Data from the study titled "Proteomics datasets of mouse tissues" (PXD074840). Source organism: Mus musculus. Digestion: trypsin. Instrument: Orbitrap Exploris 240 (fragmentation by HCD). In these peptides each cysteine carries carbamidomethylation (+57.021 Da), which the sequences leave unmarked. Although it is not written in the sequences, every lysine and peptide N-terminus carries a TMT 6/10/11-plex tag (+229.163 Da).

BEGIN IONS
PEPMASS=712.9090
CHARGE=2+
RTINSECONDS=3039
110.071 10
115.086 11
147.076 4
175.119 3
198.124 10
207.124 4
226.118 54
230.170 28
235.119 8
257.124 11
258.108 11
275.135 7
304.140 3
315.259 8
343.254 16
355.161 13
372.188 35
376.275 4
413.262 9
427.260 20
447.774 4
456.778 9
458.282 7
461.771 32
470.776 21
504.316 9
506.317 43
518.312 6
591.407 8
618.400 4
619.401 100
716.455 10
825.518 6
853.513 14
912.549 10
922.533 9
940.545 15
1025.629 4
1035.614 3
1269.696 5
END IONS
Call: IYLPHSLPQQ (confidence 0.99)
Calculated mass: 1423.8026 Da | Precursor error: +0.6 ppm | Intensity explained: 88% | Bond coverage: 9 of 9 | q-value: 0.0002 | Precursor neutral mass: 1423.803 Da
Fragment assignments: 110.071 = imm H; 147.076 = y1; 198.124 = internal PQ-CO; 207.124 = internal PH-CO; 226.118 = internal PQ; 230.170 = whole tag; 235.119 = internal PH; 257.124 = y2-H2O; 258.108 = y2-NH3; 275.135 = y2; 315.259 = a1; 343.254 = b1; 355.161 = y3-NH3; 372.188 = y3; 427.260 = b5++; 461.771 = b6-H2O++; 470.776 = b6++; 506.317 = b2; 518.312 = b7-H2O++; 591.407 = a3; 619.401 = b3; 716.455 = b4; 825.518 = a5; 853.513 = b5; 912.549 = a6; 922.533 = b6-H2O; 940.545 = b6; 1035.614 = b7-H2O